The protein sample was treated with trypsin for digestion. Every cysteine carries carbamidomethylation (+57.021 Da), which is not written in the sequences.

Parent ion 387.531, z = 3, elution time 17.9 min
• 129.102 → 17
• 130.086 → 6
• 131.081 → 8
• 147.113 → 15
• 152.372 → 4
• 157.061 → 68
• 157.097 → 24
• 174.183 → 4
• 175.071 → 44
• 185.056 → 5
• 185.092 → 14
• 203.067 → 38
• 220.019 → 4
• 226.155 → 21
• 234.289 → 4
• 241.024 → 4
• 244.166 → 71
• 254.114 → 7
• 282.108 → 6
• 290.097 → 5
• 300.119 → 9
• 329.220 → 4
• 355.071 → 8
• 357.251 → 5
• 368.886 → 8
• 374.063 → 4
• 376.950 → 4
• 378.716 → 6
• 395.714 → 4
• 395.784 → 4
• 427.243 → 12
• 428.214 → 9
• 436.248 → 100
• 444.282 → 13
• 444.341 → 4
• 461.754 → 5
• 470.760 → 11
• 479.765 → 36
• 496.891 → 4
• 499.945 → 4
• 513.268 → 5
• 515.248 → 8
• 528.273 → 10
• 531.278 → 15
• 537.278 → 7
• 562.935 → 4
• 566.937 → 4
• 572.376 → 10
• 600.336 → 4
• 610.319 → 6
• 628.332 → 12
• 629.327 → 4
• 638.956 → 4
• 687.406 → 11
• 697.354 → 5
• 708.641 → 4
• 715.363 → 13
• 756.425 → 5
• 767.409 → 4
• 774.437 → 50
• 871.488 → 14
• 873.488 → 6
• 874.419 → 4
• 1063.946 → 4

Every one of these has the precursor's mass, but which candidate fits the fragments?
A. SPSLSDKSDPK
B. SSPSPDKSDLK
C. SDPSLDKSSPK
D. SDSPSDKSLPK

D, that is, SDSPSDKSLPK. Looking at matched b and y ions, we get 5 for A, 3 for B, 7 for C and 13 for D.

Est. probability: 99%
Fragment matches:
* 129.102 = y1-H2O
* 130.086 = y1-NH3
* 147.113 = y1
* 157.097 = internal SP-CO
* 175.071 = a2
* 185.056 = b2-H2O
* 185.092 = internal SP
* 203.067 = b2
* 226.155 = y2-H2O
* 244.166 = y2
* 282.108 = internal DSP-H2O
* 290.097 = b3
* 300.119 = internal DSP
* 329.220 = internal KSL
* 357.251 = y3
* 378.716 = y7-H2O(2+)
* 427.243 = y8-H2O(2+)
* 428.214 = internal PSDK
* 436.248 = y8(2+)
* 444.282 = y4
* 470.760 = y9-H2O(2+)
* 479.765 = y9(2+)
* 515.248 = internal PSDKS
* 528.273 = y10-H2O(2+)
* 537.278 = y10(2+)
* 572.376 = y5
* 628.332 = internal PSDKSL
* 687.406 = y6
* 756.425 = y7-H2O
* 774.437 = y7
* 871.488 = y8